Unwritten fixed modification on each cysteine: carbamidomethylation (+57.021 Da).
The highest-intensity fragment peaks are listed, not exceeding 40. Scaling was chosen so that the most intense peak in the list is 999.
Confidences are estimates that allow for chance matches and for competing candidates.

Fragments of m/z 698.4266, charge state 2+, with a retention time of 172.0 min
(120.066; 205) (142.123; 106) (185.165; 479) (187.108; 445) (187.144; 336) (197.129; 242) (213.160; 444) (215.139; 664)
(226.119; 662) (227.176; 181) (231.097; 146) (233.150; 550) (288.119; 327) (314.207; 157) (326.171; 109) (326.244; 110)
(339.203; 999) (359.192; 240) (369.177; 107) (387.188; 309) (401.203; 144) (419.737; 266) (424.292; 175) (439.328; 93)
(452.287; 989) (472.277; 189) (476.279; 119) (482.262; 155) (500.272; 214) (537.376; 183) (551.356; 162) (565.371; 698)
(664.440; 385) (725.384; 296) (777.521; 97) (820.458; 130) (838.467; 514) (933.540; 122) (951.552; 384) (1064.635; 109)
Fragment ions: y1 = 120.07; a2 = 187.14; b2-H2O = 197.13; b2 = 215.14; y2 = 233.15; int(TEG) = 288.12; y3-H2O = 314.21; b3-H2O = 326.17; int(LIV) = 326.24; int(PQL) = 339.20; int(TEGV) = 387.19; b4 = 401.20; int(LLIV) = 439.33; int(PQLL) = 452.29; a5 = 472.28; b5-H2O = 482.26; b5 = 500.27; int(PQLLI) = 565.37; int(PQLLIV) = 664.44; b7 = 725.38; b8-H2O = 820.46; b8 = 838.47; b9-H2O = 933.54; b9 = 951.55; b10 = 1064.64
Assignment: ITEGVPQLLIVLT
Certainty: very strong
Alternative assignments: -
Calculated mass: 1394.8385 Da
Bond coverage: 9 of 12
Source protein: Collagen alpha-3(VI) chain (COL6A3, P12111)
Protein positions: 1128-1140
Peptide ends: one end was not made by the enzyme

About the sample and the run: The sample originates from Homo sapiens. Sample details: material: brain microvessels; extract: tryptic peptides (FASP). Peptides were produced with trypsin as the protease. The measurements used Q Exactive HF as the mass spectrometer and HCD for fragmentation.